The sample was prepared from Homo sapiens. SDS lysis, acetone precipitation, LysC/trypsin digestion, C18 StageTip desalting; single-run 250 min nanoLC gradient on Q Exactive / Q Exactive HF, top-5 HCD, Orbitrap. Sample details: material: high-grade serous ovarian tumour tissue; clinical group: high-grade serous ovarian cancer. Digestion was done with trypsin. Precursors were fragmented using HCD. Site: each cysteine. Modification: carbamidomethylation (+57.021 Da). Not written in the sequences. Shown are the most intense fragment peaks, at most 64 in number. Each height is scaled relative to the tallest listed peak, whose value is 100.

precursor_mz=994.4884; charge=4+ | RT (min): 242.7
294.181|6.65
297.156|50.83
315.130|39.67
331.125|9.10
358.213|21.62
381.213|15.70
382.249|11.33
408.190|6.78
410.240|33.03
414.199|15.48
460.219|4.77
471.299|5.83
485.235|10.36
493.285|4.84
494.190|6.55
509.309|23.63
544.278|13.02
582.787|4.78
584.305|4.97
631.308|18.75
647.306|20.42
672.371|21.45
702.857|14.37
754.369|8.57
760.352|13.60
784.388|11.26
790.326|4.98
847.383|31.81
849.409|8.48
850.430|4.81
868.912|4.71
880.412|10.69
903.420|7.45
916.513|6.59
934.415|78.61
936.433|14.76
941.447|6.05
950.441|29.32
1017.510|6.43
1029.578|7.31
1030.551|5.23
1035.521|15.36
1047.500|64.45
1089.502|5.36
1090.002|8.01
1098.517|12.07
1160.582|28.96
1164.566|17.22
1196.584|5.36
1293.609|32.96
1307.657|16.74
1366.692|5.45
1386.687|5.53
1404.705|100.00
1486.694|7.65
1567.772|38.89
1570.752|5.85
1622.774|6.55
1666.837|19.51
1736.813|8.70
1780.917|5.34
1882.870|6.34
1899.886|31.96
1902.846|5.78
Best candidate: DQAVAVQHSVEEITDNYPQAIVYPFIISSESYSFK
Reliability: very strong
Chemical formula: C181H268N42O59
Theoretical neutral mass: 3973.9262 Da
Mass error: -0.4 ppm
Intensity explained: 88%
Backbone bonds with an ion: 25 of 34
Protein: DNA-dependent protein kinase catalytic subunit (PRKDC, P78527)
Location: 3509-3543
Identified fragments:
294.181|6.65 = y(2)
297.156|50.83 = int PQA
315.130|39.67 = b(3)
331.125|9.10 = int TDN
358.213|21.62 = int PFI
381.213|15.70 = y(3)
382.249|11.33 = ?
408.190|6.78 = int YPF
410.240|33.03 = int PQAI
414.199|15.48 = b(4)
460.219|4.77 = b(9)-NH3++
471.299|5.83 = int PFII
485.235|10.36 = b(5)
493.285|4.84 = ?
494.190|6.55 = int TDNY
509.309|23.63 = int PQAIV
544.278|13.02 = y(4)
582.787|4.78 = b(11)++
584.305|4.97 = b(6)
631.308|18.75 = y(5)
647.306|20.42 = b(12)++
672.371|21.45 = int PQAIVY
702.857|14.37 = y(12)++
754.369|8.57 = b(14)++
760.352|13.60 = y(6)
784.388|11.26 = y(13)++
790.326|4.98 = ?
847.383|31.81 = y(7)
849.409|8.48 = ?
850.430|4.81 = ?
868.912|4.71 = b(16)++
880.412|10.69 = ?
903.420|7.45 = ?
916.513|6.59 = ?
934.415|78.61 = y(8)
936.433|14.76 = ?
941.447|6.05 = ?
950.441|29.32 = b(17)++
1017.510|6.43 = b(10)-H2O
1029.578|7.31 = ?
1030.551|5.23 = ?
1035.521|15.36 = b(10)
1047.500|64.45 = y(9)
1089.502|5.36 = b(20)-H2O++
1090.002|8.01 = b(20)-NH3++
1098.517|12.07 = b(20)++
1160.582|28.96 = y(10)
1164.566|17.22 = b(11)
1196.584|5.36 = ?
1293.609|32.96 = b(12)
1307.657|16.74 = y(11)
1366.692|5.45 = ?
1386.687|5.53 = y(12)-H2O
1404.705|100.00 = y(12)
1486.694|7.65 = ?
1567.772|38.89 = y(13)
1570.752|5.85 = ?
1622.774|6.55 = b(15)
1666.837|19.51 = y(14)
1736.813|8.70 = b(16)
1780.917|5.34 = ?
1882.870|6.34 = ?
1899.886|31.96 = b(17)
1902.846|5.78 = ?